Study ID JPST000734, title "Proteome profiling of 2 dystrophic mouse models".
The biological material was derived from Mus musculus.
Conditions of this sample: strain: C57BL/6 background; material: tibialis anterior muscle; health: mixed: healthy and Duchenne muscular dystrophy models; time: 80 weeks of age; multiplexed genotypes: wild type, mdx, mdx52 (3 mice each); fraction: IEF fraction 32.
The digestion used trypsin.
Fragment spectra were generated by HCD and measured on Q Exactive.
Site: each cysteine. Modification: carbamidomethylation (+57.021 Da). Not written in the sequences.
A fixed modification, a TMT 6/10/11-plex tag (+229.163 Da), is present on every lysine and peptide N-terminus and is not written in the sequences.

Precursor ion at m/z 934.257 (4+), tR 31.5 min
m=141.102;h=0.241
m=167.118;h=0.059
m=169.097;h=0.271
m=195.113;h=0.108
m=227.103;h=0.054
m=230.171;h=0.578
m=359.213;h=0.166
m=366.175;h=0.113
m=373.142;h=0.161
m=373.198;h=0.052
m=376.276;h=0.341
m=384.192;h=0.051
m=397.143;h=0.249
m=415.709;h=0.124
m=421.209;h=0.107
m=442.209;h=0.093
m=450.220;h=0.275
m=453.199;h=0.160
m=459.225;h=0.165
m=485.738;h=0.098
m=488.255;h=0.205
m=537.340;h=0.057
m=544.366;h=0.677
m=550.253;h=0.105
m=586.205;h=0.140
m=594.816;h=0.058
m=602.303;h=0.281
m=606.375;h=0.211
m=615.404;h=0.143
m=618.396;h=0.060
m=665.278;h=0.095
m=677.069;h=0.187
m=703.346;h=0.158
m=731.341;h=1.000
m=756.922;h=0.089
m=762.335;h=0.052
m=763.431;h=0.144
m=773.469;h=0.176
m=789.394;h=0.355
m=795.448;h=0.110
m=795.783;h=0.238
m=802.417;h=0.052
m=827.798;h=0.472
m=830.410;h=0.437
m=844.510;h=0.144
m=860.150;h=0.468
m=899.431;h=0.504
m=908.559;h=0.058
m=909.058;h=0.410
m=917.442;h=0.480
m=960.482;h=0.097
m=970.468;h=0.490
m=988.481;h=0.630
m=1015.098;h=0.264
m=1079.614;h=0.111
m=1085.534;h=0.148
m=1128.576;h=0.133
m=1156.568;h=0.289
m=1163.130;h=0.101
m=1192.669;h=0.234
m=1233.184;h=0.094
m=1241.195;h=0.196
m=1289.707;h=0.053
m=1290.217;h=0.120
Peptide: EENEVSAPAPPPEEPN[Deamidated]KEKEAGTAPAK
Conf.: 0.98
Lower-ranked matches: none found
PTMs: deamidation on N16
Explained intensity: 80%
Source protein: Myosin-binding protein C, slow-type (Mybpc1, Q6P6L5)
Protein's organism: Mus musculus
Order taken from the database: P12-E13, P15-N16, K17-E20, G22-T23, P25-A26
Annotated peaks: 141.102 = AP-CO internal; 167.118 = PP-CO internal; 169.097 = AP internal; 195.113 = PP internal; 227.103 = PE internal; 230.171 = intact tag; 359.213 = b1; 376.276 = y1; 421.209 = PPPE internal; 453.199 = PPEE internal; 488.255 = b2; 544.366 = y3; 550.253 = PPPEE internal; 602.303 = b3; 606.375 = y11+++; 615.404 = y4; 665.278 = PPEEPN[Deamidated] internal; 677.069 = y13+++; 703.346 = a4; 731.341 = b4; 773.469 = y6; 795.448 = y16+++; 795.783 = y16+++ 13C; 802.417 = a5; 827.798 = y17+++; 830.410 = b5; 844.510 = y7; 860.150 = y18+++; 899.431 = b6-H2O; 909.058 = y11++; 917.442 = b6; 960.482 = a7; 970.468 = b7-H2O; 988.481 = b7; 1015.098 = y13++; 1079.614 = y14++; 1085.534 = b8; 1128.576 = a9; 1156.568 = b9; 1192.669 = y16++; 1241.195 = y17++